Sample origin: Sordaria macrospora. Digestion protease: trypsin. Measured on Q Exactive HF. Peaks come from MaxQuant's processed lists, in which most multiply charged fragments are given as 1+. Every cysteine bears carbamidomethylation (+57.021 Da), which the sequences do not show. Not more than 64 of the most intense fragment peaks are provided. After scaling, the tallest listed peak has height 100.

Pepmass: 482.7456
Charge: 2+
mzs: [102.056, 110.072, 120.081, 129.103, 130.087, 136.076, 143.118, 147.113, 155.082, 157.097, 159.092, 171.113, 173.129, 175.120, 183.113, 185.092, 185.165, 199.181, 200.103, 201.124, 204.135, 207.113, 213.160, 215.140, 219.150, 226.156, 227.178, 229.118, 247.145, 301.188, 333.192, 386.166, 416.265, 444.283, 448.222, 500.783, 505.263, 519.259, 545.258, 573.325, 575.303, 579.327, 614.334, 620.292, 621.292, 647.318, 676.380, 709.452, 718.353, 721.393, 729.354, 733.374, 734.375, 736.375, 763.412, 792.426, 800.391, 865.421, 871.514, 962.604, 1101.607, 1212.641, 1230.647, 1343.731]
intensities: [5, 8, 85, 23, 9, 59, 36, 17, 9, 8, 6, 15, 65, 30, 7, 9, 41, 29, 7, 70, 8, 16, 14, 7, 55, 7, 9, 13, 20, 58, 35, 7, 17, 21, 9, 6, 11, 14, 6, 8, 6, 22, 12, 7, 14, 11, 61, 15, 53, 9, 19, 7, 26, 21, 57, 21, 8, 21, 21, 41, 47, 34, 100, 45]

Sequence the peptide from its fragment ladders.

The precursor, m/z 482.7456 with charge state 2+, has neutral mass 963.477 Da.

y ladder, read from the C-terminal end, beginning with water plus a proton (19.018):
y1 147.113: +128.095 = K
y2 333.192: +186.079 = W
y3 448.222: +115.030 = D
y4 519.259: +71.037 = A
y5 647.318: +128.059 = Q
y6 718.353: +71.035 = A
y7 865.421: +147.068 = F
From: last y ion; to: whole peptide (MH+); difference: 99.06 = V

The peptide matched here is VFAQADWK; its mass is calculated as 963.481 Da.

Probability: 0.99
Marked peaks: 120.081: imm(F) | 219.150: a2 | 718.353: y6 | 333.192: y2 | 129.103: y1-H2O | 865.421: y7 | 247.145: b2 | 147.113: y1 | 519.259: y4 | 647.318: y5 | 130.087: y1-NH3 | 448.222: y3 | 386.166: internal AQAD | 159.092: imm(W)